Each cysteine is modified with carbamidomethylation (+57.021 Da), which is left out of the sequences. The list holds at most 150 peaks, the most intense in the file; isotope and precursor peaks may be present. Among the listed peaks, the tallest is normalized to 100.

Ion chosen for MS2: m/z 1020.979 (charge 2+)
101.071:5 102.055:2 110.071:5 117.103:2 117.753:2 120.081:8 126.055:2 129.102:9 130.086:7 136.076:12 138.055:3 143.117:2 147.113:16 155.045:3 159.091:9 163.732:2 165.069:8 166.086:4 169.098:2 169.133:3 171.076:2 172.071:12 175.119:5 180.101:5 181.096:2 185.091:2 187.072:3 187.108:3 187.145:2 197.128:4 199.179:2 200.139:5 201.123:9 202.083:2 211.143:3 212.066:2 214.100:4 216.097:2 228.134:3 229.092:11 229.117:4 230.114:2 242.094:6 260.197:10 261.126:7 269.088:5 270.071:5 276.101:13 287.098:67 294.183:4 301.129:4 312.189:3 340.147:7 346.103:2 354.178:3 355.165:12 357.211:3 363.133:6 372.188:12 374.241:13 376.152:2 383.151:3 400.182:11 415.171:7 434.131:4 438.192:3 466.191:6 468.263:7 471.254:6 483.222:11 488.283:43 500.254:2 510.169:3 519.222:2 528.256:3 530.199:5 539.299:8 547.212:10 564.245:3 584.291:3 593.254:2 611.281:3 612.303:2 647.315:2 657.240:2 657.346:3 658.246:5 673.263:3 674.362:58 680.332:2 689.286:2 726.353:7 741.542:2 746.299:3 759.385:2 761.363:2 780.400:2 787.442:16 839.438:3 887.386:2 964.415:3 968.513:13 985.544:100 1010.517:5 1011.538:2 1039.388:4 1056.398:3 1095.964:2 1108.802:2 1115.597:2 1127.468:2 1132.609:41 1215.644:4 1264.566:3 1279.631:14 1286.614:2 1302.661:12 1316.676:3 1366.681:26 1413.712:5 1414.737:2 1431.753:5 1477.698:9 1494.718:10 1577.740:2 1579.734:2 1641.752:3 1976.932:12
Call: GNDIM(ox)QSM(ox)FPTLWNNIK
Chance of being right: 99%
Modified residues: oxidation on M5 and oxidation on M8
Elemental formula: C89H137N23O28S2
Explained intensity: 68%
Cleavages seen: 13 of 16
Taxon: Danio rerio
Neutral mass: 2039.943 Da
Order not shown by the fragments: G1-N2, S7-M8, P10-T11
Peaks accounted for: imm. Q (101.071) | imm. F (120.081) | y(1)-H2O (129.102) | y(1)-NH3 (130.086) | y(1) (147.113) | b(2)-NH3 (155.045) | imm. W (159.091) | b(2) (172.071) | NI-CO internal (200.139) | DI-CO internal (201.123) | QS internal (216.097) | NI internal (228.134) | NN internal (229.092) | DI internal (229.117) | y(2) (260.197) | IM(ox) internal (261.126) | b(3)-H2O (269.088) | b(3)-NH3 (270.071) | M(ox)Q internal (276.101) | b(3) (287.098) | PTL-H2O internal (294.183) | WN internal (301.129) | PTL internal (312.189) | y(3)-NH3 (357.211) | M(ox)QS internal (363.133) | a(4) (372.188) | y(3) (374.241) | DIM(ox) internal (376.152) | b(4)-NH3 (383.151) | b(4) (400.182) | WNN internal (415.171) | y(4)-NH3 (471.254) | b(5)-CH4SO (483.222) | y(4) (488.283) | M(ox)QSM(ox) internal (510.169) | a(5) (519.222) | LWNN internal (528.256) | b(5) (547.212) | b(6)-CH4SO (611.281) | b(6)-NH3 (658.246) | y(5) (674.362) | PTLWNN internal (726.353) | y(6) (787.442) | y(8)-NH3 (968.513) | y(8) (985.544) | b(9)-NH3 (1039.388) | y(9)-NH3 (1115.597) | y(9) (1132.609) | y(10)-CH4SO (1215.644) | y(11) (1366.681)

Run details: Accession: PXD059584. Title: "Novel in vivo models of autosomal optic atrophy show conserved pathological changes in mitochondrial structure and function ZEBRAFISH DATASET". Taxonomy: Danio rerio. The sample: material: larval heads. The protease here was trypsin. For these measurements the instrument was Q Exactive. These are deconvoluted peaks, so an ion of higher charge, the precursor included, can appear at its 1+ m/z.